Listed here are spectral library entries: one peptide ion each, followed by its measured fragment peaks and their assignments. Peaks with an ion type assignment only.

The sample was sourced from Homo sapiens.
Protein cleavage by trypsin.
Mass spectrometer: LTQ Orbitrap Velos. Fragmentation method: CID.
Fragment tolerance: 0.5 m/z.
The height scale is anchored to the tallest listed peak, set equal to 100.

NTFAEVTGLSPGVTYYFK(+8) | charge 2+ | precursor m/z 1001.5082
465.30 <8> = y3
628.26 <9> = y4
729.30 <24> = y5
730.34 <8> = y5 iso1
746.29 <6> = b7-NH3
803.34 <7> = b8-NH3
915.39 <14> = b9-H2O
916.40 <32> = b9-NH3
917.35 <12> = b9-NH3 iso1
933.39 <15> = b9
934.51 <7> = b9 iso1
964.43 <6> = y8-H2O
965.47 <6> = y8-NH3
1003.55 <7> = b10-NH3
1020.48 <18> = b10
1021.42 <13> = b10 iso1
1069.46 <100> = y9
1070.46 <64> = y9 iso1
1182.62 <13> = y10
1183.62 <8> = y10 iso1
1239.56 <33> = y11
1240.54 <22> = y11 iso1
1273.58 <7> = b13
1340.60 <21> = y12
1439.75 <9> = y13
1440.62 <6> = y13 iso1
Posterior probability: 99%